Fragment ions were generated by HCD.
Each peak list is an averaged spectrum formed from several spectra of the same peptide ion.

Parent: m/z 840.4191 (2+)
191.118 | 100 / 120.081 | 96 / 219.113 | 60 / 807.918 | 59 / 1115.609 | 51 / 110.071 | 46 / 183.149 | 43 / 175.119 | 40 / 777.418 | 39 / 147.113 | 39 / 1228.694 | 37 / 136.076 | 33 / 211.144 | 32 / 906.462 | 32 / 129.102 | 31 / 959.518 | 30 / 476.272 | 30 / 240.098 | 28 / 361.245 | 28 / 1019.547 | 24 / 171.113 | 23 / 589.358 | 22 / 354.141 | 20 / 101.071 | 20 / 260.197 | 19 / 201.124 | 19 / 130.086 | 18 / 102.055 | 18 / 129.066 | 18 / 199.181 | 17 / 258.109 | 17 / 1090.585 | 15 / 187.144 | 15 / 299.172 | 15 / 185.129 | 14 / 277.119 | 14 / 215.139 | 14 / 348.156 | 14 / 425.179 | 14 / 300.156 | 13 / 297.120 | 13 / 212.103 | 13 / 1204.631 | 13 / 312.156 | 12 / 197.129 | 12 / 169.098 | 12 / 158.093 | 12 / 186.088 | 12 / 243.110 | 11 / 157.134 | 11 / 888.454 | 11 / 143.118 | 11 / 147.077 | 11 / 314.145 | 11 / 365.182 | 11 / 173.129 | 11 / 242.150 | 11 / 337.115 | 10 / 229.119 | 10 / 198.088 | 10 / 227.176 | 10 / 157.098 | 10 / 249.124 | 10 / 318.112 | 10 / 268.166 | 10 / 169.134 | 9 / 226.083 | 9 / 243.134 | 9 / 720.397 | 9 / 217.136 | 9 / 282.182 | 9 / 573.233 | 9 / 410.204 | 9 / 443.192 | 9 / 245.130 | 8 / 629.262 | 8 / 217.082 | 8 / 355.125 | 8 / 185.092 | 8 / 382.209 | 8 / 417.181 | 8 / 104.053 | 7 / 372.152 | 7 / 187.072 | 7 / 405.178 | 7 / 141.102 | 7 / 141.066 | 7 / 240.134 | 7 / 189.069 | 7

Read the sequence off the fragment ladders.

For precursor m/z 840.4191 and charge 2+: neutral mass 1678.824 Da.

Series: y; read from: C-terminus; start: water plus a proton (19.018):
y1 147.113: +128.095 = K
y2 260.197: +113.084 = L/I
y3 361.245: +101.048 = T
y4 476.272: +115.027 = D
y5 589.358: +113.086 = L/I
y6 720.397: +131.039 = M
y7 777.418: +57.021 = G
y8 906.462: +129.044 = E
y9 1019.547: +113.085 = L/I
y10 1090.585: +71.038 = A
y11 1204.631: +114.046 = N
Beyond the last y ion, up to the whole peptide (MH+): 475.20 = an unassigned stretch

b series, reading in from the N-terminus, initial value a proton (1.007):
b2 219.113: +218.106 = tentatively A + F, order unknown
b3 348.156: +129.043 = E

The complement of y 1204.631 lies 128.05 from b 348.156: Q

What the steps support is {218.106}EQNALEGMLDTLK; they leave the rest open. Mass does not tell L from I, so L stands for either.

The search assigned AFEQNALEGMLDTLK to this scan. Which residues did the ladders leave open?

218.106: AF, 218.106 by calculation
Its calculated mass is 1678.824 Da, and the precursor gives 1678.824.

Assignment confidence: 99%
What each peak is: 101.071 immonium Q | 102.055 immonium E | 104.053 immonium M | 120.081 immonium F | 129.102 y(1)-H2O | 130.086 y(1)-NH3 | 147.113 y(1) | 191.118 a(2) | 219.113 b(2) | 260.197 y(2) | 299.172 internal NAL | 300.156 internal LEG | 314.145 internal QNA | 318.112 internal EGM | 348.156 b(3) | 354.141 internal EQN-H2O | 361.245 y(3) | 372.152 internal EQN | 405.178 internal FEQ | 417.181 internal GMLD | 443.192 internal EQNA | 476.272 y(4) | 573.233 b(5)-NH3 | 589.358 y(5) | 720.397 y(6) | 777.418 y(7) | 888.454 y(8)-H2O | 906.462 y(8) | 1019.547 y(9) | 1090.585 y(10) | 1204.631 y(11)